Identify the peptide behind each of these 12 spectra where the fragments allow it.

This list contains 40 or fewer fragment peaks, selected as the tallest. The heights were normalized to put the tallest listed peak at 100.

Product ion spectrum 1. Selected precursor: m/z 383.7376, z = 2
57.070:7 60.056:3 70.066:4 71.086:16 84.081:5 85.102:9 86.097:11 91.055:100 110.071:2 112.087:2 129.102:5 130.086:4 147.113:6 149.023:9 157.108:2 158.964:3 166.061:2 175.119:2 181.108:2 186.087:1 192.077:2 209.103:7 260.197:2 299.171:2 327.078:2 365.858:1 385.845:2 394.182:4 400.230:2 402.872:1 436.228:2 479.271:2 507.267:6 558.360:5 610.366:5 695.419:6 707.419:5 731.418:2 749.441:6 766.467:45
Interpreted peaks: 70.066 -> Imm-P, 86.097 -> Imm-L/I, 112.087 -> Imm-R-NH3, 157.108 -> y1-H2O, 175.119 -> y1, 400.230 -> y4, 610.366 -> y6, 766.467 -> prec
What it could be:
  RPIPAGR (prob. 90%)

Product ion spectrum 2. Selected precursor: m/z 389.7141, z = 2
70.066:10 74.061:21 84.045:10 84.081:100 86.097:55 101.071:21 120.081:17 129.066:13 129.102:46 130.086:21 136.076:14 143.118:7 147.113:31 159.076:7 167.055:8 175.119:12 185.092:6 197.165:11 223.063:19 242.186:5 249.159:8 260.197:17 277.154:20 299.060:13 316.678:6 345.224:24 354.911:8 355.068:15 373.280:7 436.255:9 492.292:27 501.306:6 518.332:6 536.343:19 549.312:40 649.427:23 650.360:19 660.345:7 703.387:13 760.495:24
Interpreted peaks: 74.061 -> Imm-T, 86.097 -> Imm-L/I, 101.071 -> a2, 120.081 -> Imm-F, 129.066 -> b2, 175.119 -> y1, 316.678 -> y6-H2O²⁺, 345.224 -> y3, 492.292 -> y4, 549.312 -> y5, 650.360 -> y6, 703.387 -> y7-H2O
What it could be:
  GATGFGIR (prob. 99%)

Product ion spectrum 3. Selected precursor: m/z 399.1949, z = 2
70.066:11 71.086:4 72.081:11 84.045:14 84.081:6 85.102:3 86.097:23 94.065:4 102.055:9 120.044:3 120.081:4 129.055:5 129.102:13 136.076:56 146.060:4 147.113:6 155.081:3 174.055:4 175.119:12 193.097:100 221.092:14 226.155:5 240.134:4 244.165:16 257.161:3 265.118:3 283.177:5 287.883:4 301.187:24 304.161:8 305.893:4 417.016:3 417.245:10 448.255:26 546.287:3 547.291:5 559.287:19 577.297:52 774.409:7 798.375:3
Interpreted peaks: 70.066 -> Imm-P, 84.045 -> Imm-E-H2O, 84.081 -> Imm-K-NH3, 102.055 -> Imm-E, 120.081 -> Imm-F, 129.102 -> y1-H2O, 136.076 -> Imm-Y, 147.113 -> y1, 155.081 -> int GP, 193.097 -> a2, 221.092 -> b2, 226.155 -> y2-H2O, 244.165 -> y2, 283.177 -> y3-H2O, 301.187 -> y3, 448.255 -> y4, 559.287 -> y5-H2O, 577.297 -> y5
What it could be:
  GYEFGPK (prob. 99%)

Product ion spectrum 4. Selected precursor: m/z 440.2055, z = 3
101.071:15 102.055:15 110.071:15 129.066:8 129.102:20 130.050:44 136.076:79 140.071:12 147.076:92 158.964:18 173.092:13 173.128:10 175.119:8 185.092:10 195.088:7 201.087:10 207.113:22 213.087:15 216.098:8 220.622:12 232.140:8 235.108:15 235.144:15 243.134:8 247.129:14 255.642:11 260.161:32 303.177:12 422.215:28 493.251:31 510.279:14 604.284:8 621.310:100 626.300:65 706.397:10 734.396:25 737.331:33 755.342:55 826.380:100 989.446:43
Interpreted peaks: 101.071 -> int AG-CO, 102.055 -> a1, 110.071 -> Imm-H, 129.066 -> int AG, 136.076 -> Imm-Y, 173.092 -> int AE-CO, 175.119 -> y1, 201.087 -> int AE, 207.113 -> int YA-CO, 213.087 -> b2-H2O, 220.622 -> y4²⁺, 232.140 -> y2, 235.108 -> int YA, 303.177 -> y3, 626.300 -> y6, 737.331 -> y7-H2O, 755.342 -> y7, 826.380 -> y8, 989.446 -> y9
What it could be:
  ETVYAEGEHAGR (prob. 99%)

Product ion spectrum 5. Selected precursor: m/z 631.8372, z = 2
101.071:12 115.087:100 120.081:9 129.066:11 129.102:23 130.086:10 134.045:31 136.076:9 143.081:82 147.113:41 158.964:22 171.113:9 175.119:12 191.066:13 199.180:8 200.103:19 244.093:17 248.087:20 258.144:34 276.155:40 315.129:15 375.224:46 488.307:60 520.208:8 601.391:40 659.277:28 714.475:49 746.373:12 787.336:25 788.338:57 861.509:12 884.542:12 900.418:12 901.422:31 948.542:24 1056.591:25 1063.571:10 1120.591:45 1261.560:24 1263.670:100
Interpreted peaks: 101.071 -> int AG-CO, 115.087 -> a2, 129.066 -> int AG, 129.102 -> y1-H2O, 130.086 -> y1-NH3, 143.081 -> b2, 147.113 -> y1, 200.103 -> b3, 244.093 -> int AGD, 258.144 -> y2-H2O, 276.155 -> y2, 315.129 -> b4, 375.224 -> y3, 488.307 -> y4, 601.391 -> y5, 714.475 -> y6, 861.509 -> y7, 884.542 -> y8-CH4SO, 948.542 -> y8, 1056.591 -> y10-CH4SO, 1063.571 -> y9, 1120.591 -> y10
What it could be:
  AAGDSM[+15.9949]LLLVEK (prob. 99%)

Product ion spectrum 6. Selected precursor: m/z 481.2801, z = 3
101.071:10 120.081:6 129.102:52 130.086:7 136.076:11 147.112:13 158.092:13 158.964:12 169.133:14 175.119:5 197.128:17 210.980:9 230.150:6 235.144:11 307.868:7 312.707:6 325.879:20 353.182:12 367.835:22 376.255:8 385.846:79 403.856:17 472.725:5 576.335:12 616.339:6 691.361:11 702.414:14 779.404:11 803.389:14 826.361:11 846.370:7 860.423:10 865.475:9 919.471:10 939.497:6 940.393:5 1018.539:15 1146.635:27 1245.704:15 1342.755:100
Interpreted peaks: 129.102 -> y1-H2O, 130.086 -> y1-NH3, 147.112 -> y1, 169.133 -> a2, 197.128 -> b2, 376.255 -> y3, 576.335 -> y5, 691.361 -> y6, 919.471 -> y8, 1018.539 -> y9, 1146.635 -> y10, 1245.704 -> y11, 1342.755 -> y12
What it could be:
  VPVKVEVDAETKK (prob. 99%)

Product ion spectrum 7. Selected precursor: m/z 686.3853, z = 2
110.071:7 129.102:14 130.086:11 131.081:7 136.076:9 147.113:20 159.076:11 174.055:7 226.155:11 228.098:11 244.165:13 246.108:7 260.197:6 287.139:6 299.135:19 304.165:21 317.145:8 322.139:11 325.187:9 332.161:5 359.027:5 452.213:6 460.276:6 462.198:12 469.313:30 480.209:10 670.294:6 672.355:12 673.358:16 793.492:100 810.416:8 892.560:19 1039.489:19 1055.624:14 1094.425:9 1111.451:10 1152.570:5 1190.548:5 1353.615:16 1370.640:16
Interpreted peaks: 129.102 -> y1-H2O, 130.086 -> y1-NH3, 131.081 -> a2, 136.076 -> Imm-Y, 147.113 -> y1, 159.076 -> b2, 226.155 -> y2-H2O, 228.098 -> b3-H2O, 244.165 -> y2, 246.108 -> b3, 299.135 -> b4-H2O, 317.145 -> b4, 322.139 -> int SAY, 325.187 -> int VPQ, 452.213 -> a5, 462.198 -> b5-H2O, 469.313 -> y4, 480.209 -> b5, 793.492 -> y7, 892.560 -> y8, 1055.624 -> y9
What it could be:
  SASAYVPQVPKPK (prob. 99%)

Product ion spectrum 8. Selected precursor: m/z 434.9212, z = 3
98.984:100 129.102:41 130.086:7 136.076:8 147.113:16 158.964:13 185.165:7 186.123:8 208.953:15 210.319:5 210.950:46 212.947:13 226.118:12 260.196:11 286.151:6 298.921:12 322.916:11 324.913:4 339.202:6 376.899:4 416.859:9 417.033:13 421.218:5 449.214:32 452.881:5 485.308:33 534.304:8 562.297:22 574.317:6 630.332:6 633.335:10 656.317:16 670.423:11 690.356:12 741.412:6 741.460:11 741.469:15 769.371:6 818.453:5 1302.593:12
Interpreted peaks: 129.102 -> y1-H2O, 130.086 -> y1-NH3, 136.076 -> Imm-Y, 147.113 -> y1, 260.196 -> y2, 286.151 -> b2, 339.202 -> int PQI, 421.218 -> a3, 449.214 -> b3, 485.308 -> y4, 534.304 -> a4, 562.297 -> b4, 633.335 -> b5, 670.423 -> y6, 690.356 -> b6, 741.460 -> y7, 818.453 -> b7
What it could be:
  REYIAGKPQIK (prob. 99%)

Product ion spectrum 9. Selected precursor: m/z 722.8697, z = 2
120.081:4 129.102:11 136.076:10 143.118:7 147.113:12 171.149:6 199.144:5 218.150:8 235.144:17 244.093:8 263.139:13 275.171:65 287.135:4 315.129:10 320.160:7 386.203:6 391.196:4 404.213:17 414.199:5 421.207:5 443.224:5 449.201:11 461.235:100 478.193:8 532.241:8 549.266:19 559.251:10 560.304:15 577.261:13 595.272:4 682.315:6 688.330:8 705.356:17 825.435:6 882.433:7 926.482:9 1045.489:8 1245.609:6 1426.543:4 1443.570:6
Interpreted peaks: 120.081 -> Imm-F, 129.102 -> y1-H2O, 136.076 -> Imm-Y, 143.118 -> a2, 147.113 -> y1, 404.213 -> y7-H2O²⁺, 825.435 -> y7, 926.482 -> y8
What it could be:
  GLSNFTYELTATK (prob. 90%)

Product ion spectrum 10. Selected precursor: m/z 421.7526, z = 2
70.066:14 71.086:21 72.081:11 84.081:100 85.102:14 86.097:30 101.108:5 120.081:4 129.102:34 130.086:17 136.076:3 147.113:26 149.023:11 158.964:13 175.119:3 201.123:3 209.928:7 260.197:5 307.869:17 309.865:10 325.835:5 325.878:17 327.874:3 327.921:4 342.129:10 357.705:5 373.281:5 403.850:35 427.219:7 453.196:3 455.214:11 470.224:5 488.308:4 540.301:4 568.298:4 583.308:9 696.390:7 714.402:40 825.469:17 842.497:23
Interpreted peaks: 70.066 -> Imm-P, 84.081 -> Imm-K-NH3, 86.097 -> Imm-L/I, 101.108 -> a1, 129.102 -> y1-H2O, 130.086 -> y1-NH3, 147.113 -> y1, 260.197 -> y2, 342.129 -> int PED, 357.705 -> y6²⁺, 373.281 -> y3, 453.196 -> b4-NH3, 455.214 -> int PEDI, 470.224 -> b4, 488.308 -> y4, 568.298 -> int PEDIL, 583.308 -> b5, 696.390 -> b6, 714.402 -> y6, 842.497 -> prec
What it could be:
  KPEDILK (prob. 99%)

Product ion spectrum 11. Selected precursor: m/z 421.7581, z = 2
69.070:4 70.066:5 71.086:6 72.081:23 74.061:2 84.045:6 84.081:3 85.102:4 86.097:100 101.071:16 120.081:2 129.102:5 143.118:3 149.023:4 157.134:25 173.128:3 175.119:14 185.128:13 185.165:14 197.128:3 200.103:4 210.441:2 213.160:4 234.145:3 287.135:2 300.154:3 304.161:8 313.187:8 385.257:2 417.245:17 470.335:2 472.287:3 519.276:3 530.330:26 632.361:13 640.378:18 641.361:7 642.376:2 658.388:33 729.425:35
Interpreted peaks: 84.045 -> Imm-E-H2O, 86.097 -> Imm-L/I, 101.071 -> Imm-Q, 157.134 -> a2, 175.119 -> y1, 185.128 -> b2, 200.103 -> int AQ, 287.135 -> y2-NH3, 304.161 -> y2, 313.187 -> b3, 417.245 -> y3, 530.330 -> y4, 640.378 -> y5-H2O, 641.361 -> y5-NH3, 658.388 -> y5, 729.425 -> y6
What it could be:
  IAQLIER (prob. 99%)

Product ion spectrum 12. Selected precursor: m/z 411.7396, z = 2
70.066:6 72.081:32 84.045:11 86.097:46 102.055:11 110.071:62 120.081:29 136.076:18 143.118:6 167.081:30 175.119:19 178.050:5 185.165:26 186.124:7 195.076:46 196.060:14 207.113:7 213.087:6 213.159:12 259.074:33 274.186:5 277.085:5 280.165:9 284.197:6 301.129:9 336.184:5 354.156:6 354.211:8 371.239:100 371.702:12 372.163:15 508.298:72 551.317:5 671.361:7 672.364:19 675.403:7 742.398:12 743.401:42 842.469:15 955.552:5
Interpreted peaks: 72.081 -> Imm-V, 120.081 -> Imm-F, 186.124 -> y2-H2O, 551.317 -> y5
What it could be:
  ATVFVTGK (prob. 60%)
  something else (prob. 40%)

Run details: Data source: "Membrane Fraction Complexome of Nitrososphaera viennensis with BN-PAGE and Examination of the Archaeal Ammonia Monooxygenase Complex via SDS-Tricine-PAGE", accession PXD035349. Taxonomy: Nitrososphaera viennensis EN76. The study characterises the membrane protein complexes of the ammonia-oxidizing archaeon Nitrososphaera viennensis to determine the subunit composition of the ammonia monooxygenase (AMO) complex. Membrane proteins from bioreactor-grown cells were separated by blue native PAGE, and gel bands were analysed by proteomics. The main AMO band was further resolved by SDS-Tricine-PAGE, and an AmoC band was digested with trypsin, chymotrypsin or GluC to distinguish AmoC homologs. Proteins were proteolysed with trypsin. Acquisition was done on Q Exactive HF. Fragments with a clear isotope pattern were recalculated as singly charged ions.